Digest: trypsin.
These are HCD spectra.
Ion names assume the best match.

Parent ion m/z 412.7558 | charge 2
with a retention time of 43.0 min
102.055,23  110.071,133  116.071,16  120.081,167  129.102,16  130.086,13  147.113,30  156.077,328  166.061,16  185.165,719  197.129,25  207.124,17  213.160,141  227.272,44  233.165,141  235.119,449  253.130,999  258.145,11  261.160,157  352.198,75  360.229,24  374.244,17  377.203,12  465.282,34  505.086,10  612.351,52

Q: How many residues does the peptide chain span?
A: A total of 7 residues.

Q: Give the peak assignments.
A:
  156.077 y1
  253.130 y2
  352.198 y3
  465.282 y4
  612.351 y5
  213.160 b2
  360.229 b3
  235.119 y2-H2O
  185.165 a2
  197.129 int. VP
  233.165 int. IF-CO
  261.160 int. IF
  374.244 int. IFL
  110.071 imm(H)
  120.081 imm(F)

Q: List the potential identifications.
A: VIFLVPH (98%)

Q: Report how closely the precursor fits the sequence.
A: Theory gives m/z 412.7551; the error is then +1.7 ppm.